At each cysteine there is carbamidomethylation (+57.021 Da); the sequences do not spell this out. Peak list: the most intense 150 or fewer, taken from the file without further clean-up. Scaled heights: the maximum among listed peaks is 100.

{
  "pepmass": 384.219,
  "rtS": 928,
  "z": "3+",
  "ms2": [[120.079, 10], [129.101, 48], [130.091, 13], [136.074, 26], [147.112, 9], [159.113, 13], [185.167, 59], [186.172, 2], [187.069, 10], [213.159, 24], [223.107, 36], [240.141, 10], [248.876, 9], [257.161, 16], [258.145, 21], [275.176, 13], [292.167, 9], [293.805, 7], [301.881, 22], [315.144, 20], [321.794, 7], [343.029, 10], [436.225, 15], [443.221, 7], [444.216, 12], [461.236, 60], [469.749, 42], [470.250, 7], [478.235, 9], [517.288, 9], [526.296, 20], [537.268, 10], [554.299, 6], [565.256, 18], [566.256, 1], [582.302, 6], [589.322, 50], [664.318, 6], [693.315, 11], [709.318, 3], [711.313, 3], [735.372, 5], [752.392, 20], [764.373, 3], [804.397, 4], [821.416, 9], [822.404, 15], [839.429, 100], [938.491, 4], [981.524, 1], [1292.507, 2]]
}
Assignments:
147.112 y1
275.176 y2
461.236 y4
589.322 y5
752.392 y6
839.429 y7
938.491 y8
469.749 y8^2
526.296 y9^2
213.159 b2
129.101 y1-H2O
257.161 y2-H2O
258.145 y2-NH3
443.221 y4-H2O
444.216 y4-NH3
735.372 y6-NH3
821.416 y7-H2O
822.404 y7-NH3
517.288 y9-H2O^2
185.167 a2
187.069 int. GE
292.167 int. YK
136.074 immonium Y
186.172 a2 M+1
470.250 y8^2 M+1
Plausible peptides:
  VLVSYKGEQK, 0.99
Modified residues: none
Molecular formula: C52H87N13O16
Bond coverage: 8 of 9
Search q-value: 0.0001
Protein: Heat shock protein family A (Hsp70) member 1 like (HSPA1L, A0A5F9D3H0)
Residues: 163-172
Taxon: Oryctolagus cuniculus
Observed mass: 1149.635 Da
Order not fixed by the main ion series: G7-E8

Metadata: The biological material was derived from Oryctolagus cuniculus cuniculus. Conditions of this sample: strain: paternal line R; material: spermatozoa. The peptides come from proteins digested with trypsin. Data acquired on TripleTOF 5600.